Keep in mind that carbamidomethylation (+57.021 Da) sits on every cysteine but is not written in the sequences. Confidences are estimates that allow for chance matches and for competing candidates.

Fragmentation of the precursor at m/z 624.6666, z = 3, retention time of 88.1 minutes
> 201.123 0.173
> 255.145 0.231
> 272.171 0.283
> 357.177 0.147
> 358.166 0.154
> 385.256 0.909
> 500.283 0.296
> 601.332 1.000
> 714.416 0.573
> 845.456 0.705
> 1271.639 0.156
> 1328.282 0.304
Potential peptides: {"LDQITVEEVMLTDIPR": "fairly high, 90%"}
Modified residues: none
Calculated mass: 1870.9710 Da
Matched intensity: 88%
Order not shown by the fragments: L1-Q3, I4-V9, P15-R16
Peak assignments: {"272.171": "y2", "385.256": "y3", "500.283": "y4", "601.332": "y5", "714.416": "y6", "845.456": "y7", "357.177": "b3", "255.145": "y2-NH3", "201.123": "a2"}

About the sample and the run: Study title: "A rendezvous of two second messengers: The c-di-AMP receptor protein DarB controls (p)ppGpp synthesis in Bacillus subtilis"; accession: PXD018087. Material from Bacillus subtilis subsp. subtilis str. 168 was analysed. The sample: strain: 168; material: affinity pull-down eluate; extract: SDS-PAGE gel band, in-gel trypsin digest. Protease for the digest: trypsin. The peptide ions were fragmented by HCD.